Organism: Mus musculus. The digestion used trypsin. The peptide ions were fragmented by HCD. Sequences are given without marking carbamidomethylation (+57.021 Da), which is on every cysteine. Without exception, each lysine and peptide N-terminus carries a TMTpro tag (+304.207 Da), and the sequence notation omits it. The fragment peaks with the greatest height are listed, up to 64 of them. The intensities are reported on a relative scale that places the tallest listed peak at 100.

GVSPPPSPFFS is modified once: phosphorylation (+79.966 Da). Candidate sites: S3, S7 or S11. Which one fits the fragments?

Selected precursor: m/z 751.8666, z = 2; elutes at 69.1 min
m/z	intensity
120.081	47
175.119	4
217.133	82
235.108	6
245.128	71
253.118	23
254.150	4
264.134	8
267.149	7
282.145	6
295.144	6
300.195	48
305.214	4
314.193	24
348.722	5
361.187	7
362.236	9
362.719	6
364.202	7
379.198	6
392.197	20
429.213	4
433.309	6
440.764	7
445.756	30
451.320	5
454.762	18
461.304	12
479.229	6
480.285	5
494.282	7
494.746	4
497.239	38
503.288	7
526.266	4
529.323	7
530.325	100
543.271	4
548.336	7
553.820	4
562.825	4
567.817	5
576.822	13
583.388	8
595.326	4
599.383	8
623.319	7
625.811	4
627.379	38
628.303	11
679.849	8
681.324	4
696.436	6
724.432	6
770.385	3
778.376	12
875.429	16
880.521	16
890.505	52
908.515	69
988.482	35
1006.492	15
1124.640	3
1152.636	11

So it is S3: GVS[Phospho]PPPSPFFS. A fit to b3 at 628.303, y7 at 778.376 and y8 at 875.429 is obtained with S3 and not with S7. The site that agrees with y2 at 253.118, y4 at 497.239 and y8 at 875.429 is S3 and not S11.

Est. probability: 0.99
Assigned peaks:
F immonium	120.081
int(PF-CO)	217.133
y2-H2O	235.108
int(PF)	245.128
y2	253.118
int(PPS-H2O)	264.134
int(FF-CO)	267.149
int(PPS)	282.145
int(FF)	295.144
whole tag	305.214
b1	362.236
int(PPPS)	379.198
int(PFF)	392.197
int(PSPF)	429.213
a2	433.309
b2	461.304
y4-H2O	479.229
y4	497.239
int(PPSPF)	526.266
b3-H3PO4	530.325
int(PPPSPF)	623.319
b4-H3PO4	627.379
b3	628.303
y6	681.324
b5-H3PO4	724.432
y7	778.376
y8	875.429
b7-H3PO4	908.515
b7-H2O	988.482
b7	1006.492
b9-H3PO4	1152.636